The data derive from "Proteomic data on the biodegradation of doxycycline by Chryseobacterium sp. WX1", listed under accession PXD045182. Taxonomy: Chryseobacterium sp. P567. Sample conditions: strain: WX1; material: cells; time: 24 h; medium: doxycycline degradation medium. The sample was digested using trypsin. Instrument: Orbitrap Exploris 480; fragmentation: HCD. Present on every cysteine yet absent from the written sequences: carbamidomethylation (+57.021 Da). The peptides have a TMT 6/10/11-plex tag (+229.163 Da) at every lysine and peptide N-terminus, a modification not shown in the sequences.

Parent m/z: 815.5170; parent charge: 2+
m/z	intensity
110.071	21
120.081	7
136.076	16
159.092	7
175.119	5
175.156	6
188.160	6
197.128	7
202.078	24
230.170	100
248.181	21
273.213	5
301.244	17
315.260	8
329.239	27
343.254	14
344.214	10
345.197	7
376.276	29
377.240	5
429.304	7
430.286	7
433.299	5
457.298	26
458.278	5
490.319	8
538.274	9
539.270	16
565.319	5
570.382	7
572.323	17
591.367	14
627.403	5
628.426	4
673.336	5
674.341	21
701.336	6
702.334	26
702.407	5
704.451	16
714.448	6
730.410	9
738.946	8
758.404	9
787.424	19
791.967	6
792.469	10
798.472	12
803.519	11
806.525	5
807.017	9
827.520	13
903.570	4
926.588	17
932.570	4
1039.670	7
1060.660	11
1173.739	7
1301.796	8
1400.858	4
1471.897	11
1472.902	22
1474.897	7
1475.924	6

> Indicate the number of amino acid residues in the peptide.
11 residues long.

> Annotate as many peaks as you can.
y1 +K 376.276
y2 +N 490.319
y3 +T 591.367
y4 +I 704.451
y5 +V 803.519
y8 +GSL 1060.660
y9 +L 1173.739
y10 +Q 1301.796
b1 +V 329.239
b2 +Q 457.298
b3 +L 570.382
b4 +G 627.403
b6 +SL 827.520
b7 +V 926.588
b8 +I 1039.670
a1 301.244
a2 429.304
cleaved tag 230.170

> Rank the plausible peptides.
VQLGSLVITNK 0.99

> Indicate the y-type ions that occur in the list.
y1, y2, y3, y4, y5, y8, y9 and y10.

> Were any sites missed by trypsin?
It has none.

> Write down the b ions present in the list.
b1, b2, b3, b4, b6, b7 and b8.

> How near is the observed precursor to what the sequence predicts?
That is an error of -2.2 ppm, since the calculated m/z is 815.5188.